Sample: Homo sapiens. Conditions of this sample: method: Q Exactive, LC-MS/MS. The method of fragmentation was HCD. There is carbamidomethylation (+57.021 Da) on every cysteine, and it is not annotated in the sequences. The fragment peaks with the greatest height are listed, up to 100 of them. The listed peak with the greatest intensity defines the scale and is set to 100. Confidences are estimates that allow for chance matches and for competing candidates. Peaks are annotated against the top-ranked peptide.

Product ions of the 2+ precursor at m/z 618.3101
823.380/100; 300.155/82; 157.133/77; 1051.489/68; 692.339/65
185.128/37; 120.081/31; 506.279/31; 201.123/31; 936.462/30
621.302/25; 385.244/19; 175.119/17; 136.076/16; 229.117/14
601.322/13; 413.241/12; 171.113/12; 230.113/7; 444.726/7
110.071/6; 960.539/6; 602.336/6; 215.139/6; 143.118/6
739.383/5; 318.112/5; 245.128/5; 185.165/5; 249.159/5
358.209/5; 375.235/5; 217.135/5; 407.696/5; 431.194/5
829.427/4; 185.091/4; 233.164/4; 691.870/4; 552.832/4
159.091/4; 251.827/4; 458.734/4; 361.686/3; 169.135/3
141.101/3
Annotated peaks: y1 at 175.119 | y3 at 375.235 | y4 at 506.279 | y5 at 621.302 | y6 at 692.339 | y7 at 823.380 | y8 at 936.462 | y9 at 1051.489 | b2 at 185.128 | b3 at 300.155 | b4 at 413.241 | y2-NH3 at 245.128 | y3-NH3 at 358.209 | a2 at 157.133 | a4 at 385.244 | internal LS at 201.123 | internal LD at 229.117 | internal MAD at 318.112 | internal DIMA at 431.194
Candidate sequences: {"ALDIMADMLSR": "99%"}
Modified residues: none
Molecular formula: C51H90N14O17S2
Calculated mass: 1234.6050 Da
From protein: Cullin-associated NEDD8-dissociated protein 1 (CAND1, Q86VP6)
Location: 154-164
Organism: Homo sapiens
Observed mass: 1234.606 Da
Residues whose order the peaks leave open: A1-L2, L9-S10